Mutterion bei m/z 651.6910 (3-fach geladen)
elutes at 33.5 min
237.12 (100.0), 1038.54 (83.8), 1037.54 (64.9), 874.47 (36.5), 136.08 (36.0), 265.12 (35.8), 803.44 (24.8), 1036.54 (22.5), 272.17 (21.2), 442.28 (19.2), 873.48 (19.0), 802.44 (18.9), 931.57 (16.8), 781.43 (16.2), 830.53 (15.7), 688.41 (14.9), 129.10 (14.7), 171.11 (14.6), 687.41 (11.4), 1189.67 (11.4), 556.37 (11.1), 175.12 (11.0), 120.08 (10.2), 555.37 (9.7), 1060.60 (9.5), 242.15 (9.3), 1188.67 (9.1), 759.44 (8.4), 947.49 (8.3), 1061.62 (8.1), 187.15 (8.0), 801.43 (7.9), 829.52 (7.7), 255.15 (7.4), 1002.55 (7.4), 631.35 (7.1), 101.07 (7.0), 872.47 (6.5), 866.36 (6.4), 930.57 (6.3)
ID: GRIELPDVAGWKDELVR, high
Mods: none
Molecular formula: C87H141N25O26
Precursor mass error: +1.6 ppm
Intensity explained: 7%
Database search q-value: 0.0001
Measured neutral mass: 1952.051 Da
Order taken from the database: G1-D7, V8-A9, G10-W11, D13-V16
Fragment ions:
781.43: b7
175.12: y1
759.44: y6
1002.55: y8
631.35: y5

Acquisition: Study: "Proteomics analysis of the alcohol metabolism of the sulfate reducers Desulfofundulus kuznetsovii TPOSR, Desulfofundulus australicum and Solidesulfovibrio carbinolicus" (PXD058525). Recorded for this sample: material: cells; genotype: wild type; treatment: electron donor: methanol; dose: 20 mM; medium: sulfate basal medium with cobalt and vitamin B12; time: mid-exponential phase. Cleaved with trypsin. Data were collected with HCD fragmentation on Orbitrap Exploris 480.